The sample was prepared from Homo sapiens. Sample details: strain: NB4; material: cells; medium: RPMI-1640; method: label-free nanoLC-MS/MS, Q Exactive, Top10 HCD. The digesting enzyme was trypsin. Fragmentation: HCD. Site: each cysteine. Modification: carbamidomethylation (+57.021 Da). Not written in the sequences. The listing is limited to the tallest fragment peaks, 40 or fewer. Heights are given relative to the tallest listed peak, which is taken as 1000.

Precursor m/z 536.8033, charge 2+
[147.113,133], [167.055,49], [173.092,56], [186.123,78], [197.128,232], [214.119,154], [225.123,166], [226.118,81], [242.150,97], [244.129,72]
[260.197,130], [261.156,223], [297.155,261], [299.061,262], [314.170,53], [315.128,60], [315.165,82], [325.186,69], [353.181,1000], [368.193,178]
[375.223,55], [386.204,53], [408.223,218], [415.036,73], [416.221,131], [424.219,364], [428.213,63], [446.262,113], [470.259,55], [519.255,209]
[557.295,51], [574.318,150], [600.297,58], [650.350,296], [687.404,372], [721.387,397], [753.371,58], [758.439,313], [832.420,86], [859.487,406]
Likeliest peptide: (+43.01)-GITALQADIK (prob. 99%)
Molecular formula: C46H81N13O16
Monoisotopic mass: 1071.5924 Da
Mass error: -0.4 ppm
Matched intensity: 38%
Protein match: Polyribonucleotide nucleotidyltransferase 1, mitochondrial (PNPT1, Q8TCS8)
Taxon: Homo sapiens
Observed mass: 1071.592 Da
Peak assignments: 859.487 -> y8, 687.404 -> y6, 758.439 -> y7, 297.155 -> b3-H2O, 368.193 -> b4-H2O, 214.119 -> b2, 574.318 -> y5, 147.113 -> y1, 260.197 -> y2, 446.262 -> y4, 315.165 -> b3, 186.123 -> a2, 428.213 -> int(LQAD), 315.128 -> int(QAD), 375.223 -> y3, 386.204 -> b4, 557.295 -> y5-NH3